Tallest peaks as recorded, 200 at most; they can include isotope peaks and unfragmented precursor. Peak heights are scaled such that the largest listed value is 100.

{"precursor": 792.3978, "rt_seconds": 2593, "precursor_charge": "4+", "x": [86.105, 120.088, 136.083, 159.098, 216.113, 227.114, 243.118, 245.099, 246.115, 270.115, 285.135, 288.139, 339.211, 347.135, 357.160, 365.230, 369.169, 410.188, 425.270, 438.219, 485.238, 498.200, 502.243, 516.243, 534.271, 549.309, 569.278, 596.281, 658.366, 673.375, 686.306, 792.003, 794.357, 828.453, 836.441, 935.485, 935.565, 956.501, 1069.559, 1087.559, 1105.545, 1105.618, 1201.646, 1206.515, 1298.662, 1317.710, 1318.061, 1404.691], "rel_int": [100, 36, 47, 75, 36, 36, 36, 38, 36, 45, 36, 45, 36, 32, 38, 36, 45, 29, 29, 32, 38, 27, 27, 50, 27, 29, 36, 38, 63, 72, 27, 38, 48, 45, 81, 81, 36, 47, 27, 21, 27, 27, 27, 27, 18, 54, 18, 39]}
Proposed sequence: YGTTEIEPALATSWEISPDGLVYTFHLR - 60%; else other - 40%
Observed mass: 3165.562 Da
Annotated peaks: {"425.270": "y3", "673.375": "y5", "794.357": "b7", "836.441": "y6", "1105.618": "y9", "1317.710": "y11"}

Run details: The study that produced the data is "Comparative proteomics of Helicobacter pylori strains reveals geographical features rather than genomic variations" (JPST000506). Experimental condition: organism: Helicobacter pylori. Protease used: trypsin.